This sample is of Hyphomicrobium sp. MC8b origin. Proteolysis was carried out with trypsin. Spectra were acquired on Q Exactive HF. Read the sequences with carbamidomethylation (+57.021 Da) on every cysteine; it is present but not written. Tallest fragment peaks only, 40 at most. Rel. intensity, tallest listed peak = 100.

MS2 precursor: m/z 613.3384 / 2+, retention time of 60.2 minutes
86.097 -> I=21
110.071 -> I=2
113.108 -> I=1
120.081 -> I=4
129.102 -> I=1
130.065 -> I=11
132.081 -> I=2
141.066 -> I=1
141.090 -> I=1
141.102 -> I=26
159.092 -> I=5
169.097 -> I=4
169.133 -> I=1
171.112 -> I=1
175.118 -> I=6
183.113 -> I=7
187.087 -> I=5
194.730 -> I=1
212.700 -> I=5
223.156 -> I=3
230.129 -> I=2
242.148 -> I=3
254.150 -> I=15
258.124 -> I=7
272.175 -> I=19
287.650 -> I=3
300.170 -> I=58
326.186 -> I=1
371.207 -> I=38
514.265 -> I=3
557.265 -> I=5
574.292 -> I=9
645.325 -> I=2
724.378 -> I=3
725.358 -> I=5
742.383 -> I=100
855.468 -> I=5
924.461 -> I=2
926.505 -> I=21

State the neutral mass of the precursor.
Evaluating 2 × (m/z − 1.00728) gives 1224.662 Da.

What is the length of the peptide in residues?
Peptide length = 12 residues.

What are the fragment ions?
175.118 (y1 +R) | 574.292 (y6) | 287.650 (y6(2+)) | 645.325 (y7 +A) | 742.383 (y8 +P) | 855.468 (y9 +I) | 926.505 (y10 +A) | 300.170 (b2 +IW) | 371.207 (b3 +A) | 557.265 (y6-NH3) | 724.378 (y8-H2O) | 725.358 (y8-NH3) | 272.175 (a2) | 141.102 (int(PA-CO)) | 169.097 (int(PA)) | 230.129 (int(WA-CO)) | 258.124 (int(WA)) | 86.097 (imm L/I) | 159.092 (imm W)

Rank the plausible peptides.
IWAIPAPTGGSR
How sure: 99%